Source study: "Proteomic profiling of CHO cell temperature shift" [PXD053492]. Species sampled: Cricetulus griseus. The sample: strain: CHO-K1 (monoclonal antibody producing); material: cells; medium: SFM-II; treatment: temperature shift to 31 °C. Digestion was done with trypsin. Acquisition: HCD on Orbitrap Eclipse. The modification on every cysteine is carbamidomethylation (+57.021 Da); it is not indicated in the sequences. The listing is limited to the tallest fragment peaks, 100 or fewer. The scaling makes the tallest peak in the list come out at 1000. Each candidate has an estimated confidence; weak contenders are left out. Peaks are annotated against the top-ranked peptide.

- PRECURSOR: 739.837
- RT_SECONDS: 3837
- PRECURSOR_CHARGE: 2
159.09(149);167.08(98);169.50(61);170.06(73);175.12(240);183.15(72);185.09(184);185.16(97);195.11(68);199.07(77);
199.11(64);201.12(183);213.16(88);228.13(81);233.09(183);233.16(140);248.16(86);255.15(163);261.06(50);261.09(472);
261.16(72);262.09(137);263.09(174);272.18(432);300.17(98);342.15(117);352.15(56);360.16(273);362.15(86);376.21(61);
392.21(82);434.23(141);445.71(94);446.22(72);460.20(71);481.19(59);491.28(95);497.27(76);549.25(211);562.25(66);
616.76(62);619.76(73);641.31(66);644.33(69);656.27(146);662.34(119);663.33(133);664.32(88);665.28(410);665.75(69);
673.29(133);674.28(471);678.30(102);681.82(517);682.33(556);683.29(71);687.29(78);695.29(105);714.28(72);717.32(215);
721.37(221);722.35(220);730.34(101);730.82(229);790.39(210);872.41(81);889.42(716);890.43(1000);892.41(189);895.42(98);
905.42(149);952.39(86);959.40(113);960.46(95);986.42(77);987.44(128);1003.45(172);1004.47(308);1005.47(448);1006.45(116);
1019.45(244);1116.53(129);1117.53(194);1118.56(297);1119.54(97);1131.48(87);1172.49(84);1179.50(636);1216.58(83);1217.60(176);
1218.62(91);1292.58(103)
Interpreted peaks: 175.12: y1 +R; 434.23: y4 +AST; 549.25: y5 +D; 662.34: y6 +I; 790.39: y7 +Q; 905.42: y8 +D; 1019.45: y9 +N; 1179.50: y10 +C; 1292.58: y11 +L; 300.17: b2 +WL; 460.20: b3 +C; 644.33: y6-H2O; 272.18: a2; 730.82: precursor-H2O++; 159.09: W immonium
Possible sequences:
1) WLCNDQIDASTR - firm, 99%
Chemical formula: C61H95N19O22S; Monoisotopic mass: 1477.6620 Da; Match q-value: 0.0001
Another precursor seems to contribute: EMVLNPEGDVSSAK (2+, m/z 738.35): 261.09: b2; 360.16: b3; 392.21: y4; 491.28: y5; 663.33: y7